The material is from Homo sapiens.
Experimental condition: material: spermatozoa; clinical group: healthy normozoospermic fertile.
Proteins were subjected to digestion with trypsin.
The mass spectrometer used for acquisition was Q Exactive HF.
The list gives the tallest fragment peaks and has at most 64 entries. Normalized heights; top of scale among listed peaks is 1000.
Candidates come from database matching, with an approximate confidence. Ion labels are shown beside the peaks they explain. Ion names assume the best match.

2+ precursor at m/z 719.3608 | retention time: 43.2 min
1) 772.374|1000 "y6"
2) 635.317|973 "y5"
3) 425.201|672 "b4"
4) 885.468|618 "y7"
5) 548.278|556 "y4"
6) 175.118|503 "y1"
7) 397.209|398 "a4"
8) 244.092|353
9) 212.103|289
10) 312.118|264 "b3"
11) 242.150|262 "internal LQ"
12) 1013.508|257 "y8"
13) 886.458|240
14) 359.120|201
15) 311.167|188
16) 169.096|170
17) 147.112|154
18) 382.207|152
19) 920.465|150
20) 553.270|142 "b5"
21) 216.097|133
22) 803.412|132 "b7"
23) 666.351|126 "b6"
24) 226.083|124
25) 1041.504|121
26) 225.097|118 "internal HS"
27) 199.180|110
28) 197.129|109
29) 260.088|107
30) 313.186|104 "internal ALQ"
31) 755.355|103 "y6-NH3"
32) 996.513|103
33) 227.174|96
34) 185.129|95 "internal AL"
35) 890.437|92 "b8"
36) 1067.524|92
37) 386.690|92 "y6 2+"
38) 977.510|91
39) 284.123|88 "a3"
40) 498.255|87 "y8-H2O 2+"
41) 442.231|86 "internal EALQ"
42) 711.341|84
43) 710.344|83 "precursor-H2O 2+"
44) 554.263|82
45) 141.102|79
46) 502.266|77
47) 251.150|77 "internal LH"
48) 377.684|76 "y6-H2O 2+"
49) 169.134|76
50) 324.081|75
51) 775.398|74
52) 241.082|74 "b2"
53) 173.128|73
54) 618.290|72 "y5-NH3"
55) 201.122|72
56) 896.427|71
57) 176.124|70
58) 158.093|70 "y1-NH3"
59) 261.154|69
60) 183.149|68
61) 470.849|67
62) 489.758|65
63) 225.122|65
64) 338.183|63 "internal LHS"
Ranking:
- [-17.0265]-QEALQLHSPFER (99%)
Modifications: cyclisation to pyroglutamate on the N-terminus
Chemical formula: C64H96N18O20
Calculated mass: 1436.7048 Da
Explained intensity: 64%
Protein match: Actin-related protein T2 (ACTRT2, Q8TDY3)
Residues: 66-77
Protein's organism: Homo sapiens
Residues the ladder does not order: Q1-E2, P9-E11